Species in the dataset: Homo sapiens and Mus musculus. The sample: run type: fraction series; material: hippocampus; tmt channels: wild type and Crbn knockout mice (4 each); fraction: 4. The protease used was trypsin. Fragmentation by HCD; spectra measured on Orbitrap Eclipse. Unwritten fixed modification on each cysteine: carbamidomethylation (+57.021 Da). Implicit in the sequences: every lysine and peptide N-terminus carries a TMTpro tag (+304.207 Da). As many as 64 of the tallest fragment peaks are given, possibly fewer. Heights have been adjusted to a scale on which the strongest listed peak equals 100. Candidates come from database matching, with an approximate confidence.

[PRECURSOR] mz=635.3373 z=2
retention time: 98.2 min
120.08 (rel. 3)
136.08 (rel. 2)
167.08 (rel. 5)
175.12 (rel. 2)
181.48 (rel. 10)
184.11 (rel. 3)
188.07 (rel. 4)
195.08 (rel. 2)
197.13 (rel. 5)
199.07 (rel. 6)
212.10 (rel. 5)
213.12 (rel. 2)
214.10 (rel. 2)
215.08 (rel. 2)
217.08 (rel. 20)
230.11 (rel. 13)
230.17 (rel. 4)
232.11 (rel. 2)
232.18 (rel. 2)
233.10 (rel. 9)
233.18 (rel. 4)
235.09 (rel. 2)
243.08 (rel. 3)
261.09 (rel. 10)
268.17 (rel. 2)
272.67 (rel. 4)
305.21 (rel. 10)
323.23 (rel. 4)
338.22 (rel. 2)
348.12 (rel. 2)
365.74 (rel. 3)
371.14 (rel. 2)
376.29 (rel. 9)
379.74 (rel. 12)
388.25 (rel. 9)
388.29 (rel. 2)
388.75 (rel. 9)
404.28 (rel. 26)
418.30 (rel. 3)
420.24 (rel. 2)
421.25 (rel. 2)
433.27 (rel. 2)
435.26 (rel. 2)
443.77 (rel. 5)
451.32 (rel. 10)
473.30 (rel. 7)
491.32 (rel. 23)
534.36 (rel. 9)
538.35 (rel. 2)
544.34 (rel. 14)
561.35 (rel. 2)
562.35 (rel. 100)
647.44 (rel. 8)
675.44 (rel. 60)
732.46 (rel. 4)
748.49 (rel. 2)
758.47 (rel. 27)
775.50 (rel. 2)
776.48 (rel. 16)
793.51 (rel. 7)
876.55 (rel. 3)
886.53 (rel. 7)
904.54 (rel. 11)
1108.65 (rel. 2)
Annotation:
235.09: y_2 +ES
404.28: b_1 +V
491.32: b_2 +S
562.35: b_3 +A
675.44: b_4 +L
776.48: b_5 +T
904.54: b_6 +Q
217.08: y_2-H2O
348.12: y_3-H2O
473.30: b_2-H2O
544.34: b_3-H2O
758.47: b_5-H2O
886.53: b_6-H2O
376.29: a_1
534.36: a_3
647.44: a_4
748.49: a_5
876.55: a_6
212.10: internal TQ-H2O
230.11: internal TQ
233.10: internal ME-CO
243.08: internal ME-H2O
261.09: internal ME
305.21: cleaved tag
Peptide candidates:
1. VSALTQMES, probability 99%
Modifications: only the fixed ones | Elemental formula: C47[13C]7H93N11[15N]2O19S | Mass error: -0.5 ppm | Residues whose order the peaks leave open: E8-S9